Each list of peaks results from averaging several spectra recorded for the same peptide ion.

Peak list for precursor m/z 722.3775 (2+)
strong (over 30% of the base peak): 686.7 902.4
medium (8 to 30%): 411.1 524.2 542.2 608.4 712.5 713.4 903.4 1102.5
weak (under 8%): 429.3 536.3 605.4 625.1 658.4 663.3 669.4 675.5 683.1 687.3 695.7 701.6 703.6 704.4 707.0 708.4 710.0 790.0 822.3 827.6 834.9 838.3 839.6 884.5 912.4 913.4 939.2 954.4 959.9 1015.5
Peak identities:
m/z 605.4: y5
m/z 902.4: y8
m/z 1015.5: y9
m/z 1102.5: y10
m/z 608.4: y11 2+
m/z 429.3: b4
m/z 542.2: b5
m/z 839.6: b8
m/z 884.5: y8-H2O
m/z 411.1: b4-H2O
m/z 524.2: b5-H2O
m/z 903.4: y8 M+1
Interpretation: DLISLPAEGQWSK 99%
Modified residues: none; Intensity explained: 55%; Taxon: Schizosaccharomyces pombe; Order not fixed by the main ion series: D1-L2, P6-E8, G9-K13

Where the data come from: The sample derives from Schizosaccharomyces pombe. Fragment ions were generated by CID. Fragment tolerance: 0.5 m/z.